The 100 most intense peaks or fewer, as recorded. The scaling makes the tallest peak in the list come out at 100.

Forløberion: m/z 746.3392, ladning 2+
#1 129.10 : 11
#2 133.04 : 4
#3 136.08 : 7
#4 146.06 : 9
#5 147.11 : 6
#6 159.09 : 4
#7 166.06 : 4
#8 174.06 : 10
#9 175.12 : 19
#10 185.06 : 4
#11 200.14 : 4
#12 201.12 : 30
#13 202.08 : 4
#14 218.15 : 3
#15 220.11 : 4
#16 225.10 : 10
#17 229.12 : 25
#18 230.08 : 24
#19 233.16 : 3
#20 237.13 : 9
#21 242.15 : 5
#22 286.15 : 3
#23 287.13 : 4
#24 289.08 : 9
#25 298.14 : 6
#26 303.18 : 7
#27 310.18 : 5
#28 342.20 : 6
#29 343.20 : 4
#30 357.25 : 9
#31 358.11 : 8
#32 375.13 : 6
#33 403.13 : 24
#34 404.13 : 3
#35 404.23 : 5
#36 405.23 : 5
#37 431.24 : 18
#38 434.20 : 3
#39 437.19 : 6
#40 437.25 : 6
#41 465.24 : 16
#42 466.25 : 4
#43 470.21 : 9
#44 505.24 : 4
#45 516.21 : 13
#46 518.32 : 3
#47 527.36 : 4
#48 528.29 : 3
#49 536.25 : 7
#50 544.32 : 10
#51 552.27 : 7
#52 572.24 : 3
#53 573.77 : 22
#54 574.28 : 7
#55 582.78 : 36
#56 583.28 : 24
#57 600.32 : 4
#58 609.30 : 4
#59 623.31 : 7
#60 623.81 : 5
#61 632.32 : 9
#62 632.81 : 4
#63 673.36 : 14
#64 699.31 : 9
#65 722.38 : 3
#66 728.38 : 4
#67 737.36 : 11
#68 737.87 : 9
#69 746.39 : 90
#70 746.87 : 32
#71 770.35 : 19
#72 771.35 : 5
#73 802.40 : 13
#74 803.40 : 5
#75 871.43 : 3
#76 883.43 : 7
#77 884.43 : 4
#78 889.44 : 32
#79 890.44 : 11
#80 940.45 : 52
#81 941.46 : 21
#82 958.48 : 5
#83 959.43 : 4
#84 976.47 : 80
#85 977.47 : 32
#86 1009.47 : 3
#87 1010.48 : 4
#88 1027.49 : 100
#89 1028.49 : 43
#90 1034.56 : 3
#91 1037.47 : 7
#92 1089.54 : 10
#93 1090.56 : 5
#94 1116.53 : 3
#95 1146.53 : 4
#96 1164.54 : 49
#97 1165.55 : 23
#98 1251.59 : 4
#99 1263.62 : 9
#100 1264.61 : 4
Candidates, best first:
1) [+42.0106]-MDNLSSEEIQQR (prob. 99%)
Mass error: -2.2 ppm
From protein: Synaptosomal-associated protein 23 (SNAP23, O00161)
Protein's organism: Homo sapiens
Fragment assignments:
146.06: a1
174.06: b1
175.12: y1
286.15: y2-NH3
289.08: b2
303.18: y2
375.13: a3
403.13: b3
404.13: b3 13C
431.24: y3
516.21: b4
544.32: y4
673.36: y5
802.40: y6
871.43: y7-H2O
889.44: y7
890.44: y7 13C
976.47: y8
977.47: y8 13C
1089.54: y9
1090.56: y9 13C
Probable co-eluting peptide: DIVHSGLAYTMER, charge 2, m/z 746.36; its peaks: b2 229.12, b4 465.24, y4 536.25, b5 552.27, y5 699.31, b7 722.38, y6 770.35, y7 883.43, y8 940.45, y9 1027.49, y10 1164.54

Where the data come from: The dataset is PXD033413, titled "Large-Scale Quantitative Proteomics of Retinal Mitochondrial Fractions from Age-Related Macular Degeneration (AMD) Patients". Taxonomy: Homo sapiens. Sample conditions: material: retinal pigment epithelium, organelle-enriched fraction; clinical group: early AMD (Minnesota Grading System stage 2). The sample was digested using trypsin. Analysis was carried out on Orbitrap Fusion Lumos.